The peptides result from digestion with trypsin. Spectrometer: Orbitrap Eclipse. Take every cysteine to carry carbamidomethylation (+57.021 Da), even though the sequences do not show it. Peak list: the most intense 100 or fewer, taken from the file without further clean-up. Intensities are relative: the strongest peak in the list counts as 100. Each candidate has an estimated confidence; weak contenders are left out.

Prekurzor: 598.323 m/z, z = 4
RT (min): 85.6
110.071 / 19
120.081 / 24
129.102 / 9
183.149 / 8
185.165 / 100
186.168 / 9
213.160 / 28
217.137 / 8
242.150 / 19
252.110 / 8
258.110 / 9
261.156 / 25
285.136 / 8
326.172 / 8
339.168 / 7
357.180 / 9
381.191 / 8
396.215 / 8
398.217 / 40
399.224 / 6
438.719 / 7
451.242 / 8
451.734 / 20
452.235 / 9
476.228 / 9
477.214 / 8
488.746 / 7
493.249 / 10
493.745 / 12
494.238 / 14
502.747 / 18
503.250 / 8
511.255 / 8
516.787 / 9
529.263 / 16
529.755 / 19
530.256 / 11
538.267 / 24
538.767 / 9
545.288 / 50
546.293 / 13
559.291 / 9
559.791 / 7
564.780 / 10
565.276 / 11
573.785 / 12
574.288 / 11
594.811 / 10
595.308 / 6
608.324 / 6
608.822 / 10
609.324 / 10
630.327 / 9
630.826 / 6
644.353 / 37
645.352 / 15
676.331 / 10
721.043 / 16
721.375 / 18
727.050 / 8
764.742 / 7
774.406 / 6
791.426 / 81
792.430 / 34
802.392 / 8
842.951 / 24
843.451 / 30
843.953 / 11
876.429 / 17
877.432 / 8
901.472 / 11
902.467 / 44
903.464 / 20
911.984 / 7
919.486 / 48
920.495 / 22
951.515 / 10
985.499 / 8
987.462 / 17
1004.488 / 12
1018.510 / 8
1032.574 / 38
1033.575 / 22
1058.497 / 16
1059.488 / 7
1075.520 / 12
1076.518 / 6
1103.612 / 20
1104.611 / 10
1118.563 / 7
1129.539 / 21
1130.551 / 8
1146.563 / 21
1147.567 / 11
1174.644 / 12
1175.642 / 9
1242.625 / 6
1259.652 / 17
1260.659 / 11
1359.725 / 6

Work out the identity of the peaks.
261.156	y2 +NK
398.217	y3 +H
545.288	y4 +F
644.353	y5 +V
791.426	y6 +F
396.215	y6++
919.486	y7 +Q
1032.574	y8 +L
516.787	y8++
1103.612	y9 +A
1174.644	y10 +A
1359.725	y12 +GQ
842.951	y15++ +PLD
213.160	b2 +VL
608.822	b11++
129.102	y1-H2O
381.191	y3-NH3
774.406	y6-NH3
902.467	y7-NH3
451.734	y7-NH3++
185.165	a2
242.150	LQ internal
252.110	HN internal
258.110	QE internal
285.136	FH internal
326.172	PLD internal
339.168	QEV-H2O internal
357.180	QEV internal
494.238	QEVH internal
511.255	PLDGQ internal
110.071	imm(H)
120.081	imm(F)
186.168	a2 13C
399.224	y3 13C
452.235	y7-NH3++ 13C
546.293	y4 13C
609.324	b11++ 13C
645.352	y5 13C
792.430	y6 13C
843.451	y15++ 13C
843.953	y15++ 13C2
903.464	y7-NH3 13C
920.495	y7 13C
1033.575	y8 13C
1104.611	y9 13C
1175.642	y10 13C

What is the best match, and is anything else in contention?
- VLQEVHPLDGQAALQFVFHNK, probability 99%